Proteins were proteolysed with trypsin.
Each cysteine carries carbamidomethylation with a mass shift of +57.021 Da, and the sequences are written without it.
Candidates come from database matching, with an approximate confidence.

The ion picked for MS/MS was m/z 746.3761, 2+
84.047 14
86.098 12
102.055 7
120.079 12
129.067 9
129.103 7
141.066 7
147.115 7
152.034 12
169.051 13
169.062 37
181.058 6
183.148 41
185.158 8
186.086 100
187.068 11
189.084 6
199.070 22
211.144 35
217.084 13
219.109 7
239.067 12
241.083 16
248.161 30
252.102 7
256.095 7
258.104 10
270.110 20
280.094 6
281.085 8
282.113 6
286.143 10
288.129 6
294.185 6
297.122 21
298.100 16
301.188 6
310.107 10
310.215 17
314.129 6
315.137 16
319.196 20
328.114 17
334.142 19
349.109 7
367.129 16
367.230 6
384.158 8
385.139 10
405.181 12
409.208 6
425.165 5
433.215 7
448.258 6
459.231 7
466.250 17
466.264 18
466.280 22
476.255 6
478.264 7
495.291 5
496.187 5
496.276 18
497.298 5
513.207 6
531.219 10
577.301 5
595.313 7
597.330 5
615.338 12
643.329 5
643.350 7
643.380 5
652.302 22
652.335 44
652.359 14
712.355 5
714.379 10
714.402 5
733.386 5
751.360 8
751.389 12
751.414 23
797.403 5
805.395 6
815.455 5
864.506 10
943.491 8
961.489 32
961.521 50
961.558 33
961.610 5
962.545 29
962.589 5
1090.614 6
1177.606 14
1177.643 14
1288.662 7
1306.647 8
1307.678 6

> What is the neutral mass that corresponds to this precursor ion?
M = (m/z − 1.00728) × 2 = 1490.738 Da.

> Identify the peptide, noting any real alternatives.
  GQESEPLVGEFATK [99%]

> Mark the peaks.
- y1, 147.115
- y2, 248.161
- y3, 319.196
- y4, 466.264
- y5, 595.313
- y6, 652.335
- y7, 751.389
- y8, 864.506
- y9, 961.521
- y10, 1090.614
- y11, 1177.606
- y12, 1306.647
- b2, 186.086
- b3, 315.137
- b5, 531.219
- y1-H2O, 129.103
- y3-H2O, 301.188
- y4-H2O, 448.258
- y5-H2O, 577.301
- y7-H2O, 733.386
- y9-H2O, 943.491
- y12-H2O, 1288.662
- b2-NH3, 169.062
- b3-H2O, 297.122
- b3-NH3, 298.100
- b4-H2O, 384.158
- b4-NH3, 385.139
- b5-H2O, 513.207
- VGE internal, 286.143
- PLV internal, 310.215
- SEP internal, 314.129
- GEF internal, 334.142
- PLVG internal, 367.230
- GEFA internal, 405.181
- VGEF internal, 433.215
- PLVGE internal, 496.276
- PLVGEF internal, 643.350
- E-H2O immonium, 84.047
- L/I immonium, 86.098
- E immonium, 102.055
- F immonium, 120.079

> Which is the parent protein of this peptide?
Fibronectin (fn1, Q91740), residues 983 to 996; it is shared, with other genes numbering 3.

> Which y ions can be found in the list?
y1, y2, y3, y4, y5, y6, y7, y8, y9, y10, y11 and y12.

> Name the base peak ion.
The annotation at m/z 186.086 is b2, which stands for the first 2 residues (GQ), charge 1+.